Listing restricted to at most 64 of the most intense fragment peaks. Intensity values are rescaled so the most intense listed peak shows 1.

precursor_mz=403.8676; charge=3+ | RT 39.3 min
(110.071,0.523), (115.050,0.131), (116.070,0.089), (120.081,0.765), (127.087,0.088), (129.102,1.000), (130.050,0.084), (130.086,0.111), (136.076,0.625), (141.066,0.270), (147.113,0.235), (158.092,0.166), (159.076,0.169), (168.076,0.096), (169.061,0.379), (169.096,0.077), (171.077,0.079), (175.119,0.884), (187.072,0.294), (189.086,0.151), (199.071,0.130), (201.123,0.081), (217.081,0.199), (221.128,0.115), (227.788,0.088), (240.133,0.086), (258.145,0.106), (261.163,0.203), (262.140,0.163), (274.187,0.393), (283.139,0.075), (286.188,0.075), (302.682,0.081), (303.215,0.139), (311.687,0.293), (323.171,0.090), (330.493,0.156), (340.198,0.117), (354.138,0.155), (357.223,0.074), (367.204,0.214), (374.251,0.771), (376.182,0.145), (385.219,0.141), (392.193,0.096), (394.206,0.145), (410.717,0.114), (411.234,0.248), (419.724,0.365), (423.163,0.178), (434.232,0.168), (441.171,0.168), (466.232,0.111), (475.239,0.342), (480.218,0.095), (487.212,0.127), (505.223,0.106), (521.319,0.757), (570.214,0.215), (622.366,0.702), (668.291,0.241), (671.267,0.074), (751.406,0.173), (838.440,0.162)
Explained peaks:
| m/z | ion |
|---|---|
| 175.12 | y1 +R |
| 303.22 | y2 +K |
| 374.25 | y3 +A |
| 521.32 | y4 +F |
| 261.16 | y4++ |
| 622.37 | y5 +T |
| 311.69 | y5++ |
| 751.41 | y6 +E |
| 838.44 | y7 +S |
| 419.72 | y7++ |
| 286.19 | y2-NH3 |
| 357.22 | y3-NH3 |
| 302.68 | y5-H2O++ |
| 367.20 | y6-H2O++ |
| 410.72 | y7-H2O++ |
| 475.24 | y8-H2O++ |
| 168.08 | b2-H2O |
| 169.06 | b2-NH3 |
| 354.14 | b4-H2O |
| 441.17 | b5-H2O |
| 570.21 | b6-H2O |
| 671.27 | b7-H2O |
| 158.09 | a2 |
| 115.05 | int GG |
| 159.08 | int GE-CO |
| 187.07 | int GE |
| 189.09 | int ES-CO |
| 199.07 | int ES-H2O |
| 217.08 | int ES |
| 120.08 | immonium F |
Likeliest peptide: QGGESETFAKR
Confidence in the match: 0.99
Explained intensity: 57%
Bond coverage: 7 of 10
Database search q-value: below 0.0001
Order not fixed by the main ion series: Q1-E4

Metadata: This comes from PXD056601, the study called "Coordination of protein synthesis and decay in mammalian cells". In terms of species, the sample is from Mus musculus. Proteolysis: trypsin. The spectra come from Orbitrap Exploris 480, and fragmentation was by HCD.